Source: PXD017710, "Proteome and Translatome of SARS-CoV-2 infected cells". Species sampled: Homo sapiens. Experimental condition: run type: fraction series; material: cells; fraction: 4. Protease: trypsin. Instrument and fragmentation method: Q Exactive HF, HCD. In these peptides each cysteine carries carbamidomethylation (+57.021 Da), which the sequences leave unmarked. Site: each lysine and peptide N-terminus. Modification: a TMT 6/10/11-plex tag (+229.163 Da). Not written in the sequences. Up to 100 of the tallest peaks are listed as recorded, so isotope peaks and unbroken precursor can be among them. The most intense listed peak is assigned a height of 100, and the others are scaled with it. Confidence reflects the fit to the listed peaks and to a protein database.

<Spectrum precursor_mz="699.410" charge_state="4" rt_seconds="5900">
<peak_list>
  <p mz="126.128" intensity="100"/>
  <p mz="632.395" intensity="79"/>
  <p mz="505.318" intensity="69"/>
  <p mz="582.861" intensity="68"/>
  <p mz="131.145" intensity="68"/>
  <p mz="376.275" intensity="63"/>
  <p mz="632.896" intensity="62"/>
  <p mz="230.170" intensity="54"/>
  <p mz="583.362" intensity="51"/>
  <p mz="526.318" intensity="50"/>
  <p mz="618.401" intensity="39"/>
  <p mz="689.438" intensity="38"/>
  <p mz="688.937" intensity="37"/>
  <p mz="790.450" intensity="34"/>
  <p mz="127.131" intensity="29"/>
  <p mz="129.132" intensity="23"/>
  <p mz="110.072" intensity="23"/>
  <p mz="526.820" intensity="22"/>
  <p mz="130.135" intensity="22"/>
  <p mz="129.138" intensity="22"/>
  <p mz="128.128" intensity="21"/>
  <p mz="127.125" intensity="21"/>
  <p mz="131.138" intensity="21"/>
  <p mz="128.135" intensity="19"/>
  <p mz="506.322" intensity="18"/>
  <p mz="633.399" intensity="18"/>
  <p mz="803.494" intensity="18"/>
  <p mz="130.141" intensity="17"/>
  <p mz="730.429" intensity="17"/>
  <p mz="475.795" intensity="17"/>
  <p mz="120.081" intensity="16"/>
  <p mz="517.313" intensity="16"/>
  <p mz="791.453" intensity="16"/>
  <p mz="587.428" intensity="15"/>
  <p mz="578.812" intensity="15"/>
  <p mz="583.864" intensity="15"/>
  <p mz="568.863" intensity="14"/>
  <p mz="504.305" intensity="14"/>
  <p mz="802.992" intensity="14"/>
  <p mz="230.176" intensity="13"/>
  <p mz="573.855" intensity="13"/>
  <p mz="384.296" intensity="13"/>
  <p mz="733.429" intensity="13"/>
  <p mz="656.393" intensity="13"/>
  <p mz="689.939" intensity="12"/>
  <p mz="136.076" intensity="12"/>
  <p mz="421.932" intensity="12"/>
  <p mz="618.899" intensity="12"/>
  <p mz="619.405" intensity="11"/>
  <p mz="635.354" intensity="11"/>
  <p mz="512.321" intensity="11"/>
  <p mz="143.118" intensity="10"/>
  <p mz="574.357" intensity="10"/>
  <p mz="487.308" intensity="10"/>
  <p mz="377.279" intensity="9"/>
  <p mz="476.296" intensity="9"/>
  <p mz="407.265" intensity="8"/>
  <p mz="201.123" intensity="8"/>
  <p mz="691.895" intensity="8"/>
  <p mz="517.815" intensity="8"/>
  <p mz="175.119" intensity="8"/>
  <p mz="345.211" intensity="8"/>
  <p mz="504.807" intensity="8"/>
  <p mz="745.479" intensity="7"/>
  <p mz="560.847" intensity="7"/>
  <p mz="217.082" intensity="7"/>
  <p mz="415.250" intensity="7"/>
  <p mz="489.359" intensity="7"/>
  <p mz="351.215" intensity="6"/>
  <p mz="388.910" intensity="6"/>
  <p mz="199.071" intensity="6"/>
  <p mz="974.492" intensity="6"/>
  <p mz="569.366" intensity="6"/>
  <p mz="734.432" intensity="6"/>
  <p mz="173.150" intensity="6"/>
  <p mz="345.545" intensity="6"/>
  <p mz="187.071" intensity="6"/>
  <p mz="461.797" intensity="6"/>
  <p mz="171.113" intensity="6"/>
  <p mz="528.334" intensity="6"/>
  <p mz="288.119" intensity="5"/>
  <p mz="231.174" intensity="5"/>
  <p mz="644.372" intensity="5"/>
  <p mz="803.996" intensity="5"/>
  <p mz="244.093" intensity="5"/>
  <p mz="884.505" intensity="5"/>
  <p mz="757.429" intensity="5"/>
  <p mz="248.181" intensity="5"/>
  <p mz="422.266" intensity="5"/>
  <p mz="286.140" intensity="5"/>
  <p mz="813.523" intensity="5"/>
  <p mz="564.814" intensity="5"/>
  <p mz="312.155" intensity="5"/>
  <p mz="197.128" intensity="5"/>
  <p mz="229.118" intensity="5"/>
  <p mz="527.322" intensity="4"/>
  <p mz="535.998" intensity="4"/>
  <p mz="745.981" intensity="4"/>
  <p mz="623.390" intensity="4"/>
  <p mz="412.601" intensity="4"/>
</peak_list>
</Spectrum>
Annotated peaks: 110.072 immonium H, 126.128 reporter, 127.125 reporter, 127.131 reporter, 128.128 reporter, 128.135 reporter, 129.132 reporter, 129.138 reporter, 130.135 reporter, 130.141 reporter, 131.138 reporter, 131.145 reporter, 143.118 int. GL-CO, 171.113 int. GL, 187.071 int. EG, 199.071 int. DT-H2O, 201.123 int. LD-CO, 217.082 int. DT, 229.118 int. LD, 230.170 whole tag, 231.174 whole tag M+1, 286.140 int. LGD, 288.119 int. TEG, 351.215 b5³⁺, 376.275 y1, 377.279 y1 M+1, 388.910 b6³⁺, 407.265 b3²⁺, 421.932 b7³⁺, 422.266 b7³⁺ M+1, 475.795 b4²⁺, 476.296 b4²⁺ M+1, 487.308 y2-H2O, 505.318 y2, 506.322 y2 M+1, 517.313 b5-H2O²⁺, 517.815 b5-H2O²⁺ M+1, 526.318 b5²⁺, 526.820 b5²⁺ M+1, 527.322 b5²⁺ M+2, 573.855 b6-H2O²⁺, 574.357 b6-H2O²⁺ M+1, 582.861 b6²⁺, 583.362 b6²⁺ M+1, 583.864 b6²⁺ M+2, 587.428 b1, 618.401 y3, 619.405 y3 M+1, 623.390 b7-H2O²⁺, 632.395 b7²⁺, 632.896 b7²⁺ M+1, 633.399 b7²⁺ M+2, 688.937 b8²⁺, 689.438 b8²⁺ M+1, 689.939 b8²⁺ M+2, 733.429 y4, 734.432 y4 M+1, 745.479 b9²⁺, 745.981 b9²⁺ M+1, 790.450 y5, 791.453 y5 M+1, 802.992 b10²⁺, 803.494 b10²⁺ M+1, 803.996 b10²⁺ M+2, 813.523 b3
Sequences that fit:
1) KPEHTLVLLDTEGLGDIEK	99%
Mods: only the fixed ones
Formula: C117[13C]12H215N26[15N]3O38
Explained intensity: 83%
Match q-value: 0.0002
Organism: Homo sapiens
Precursor neutral mass: 2793.611 Da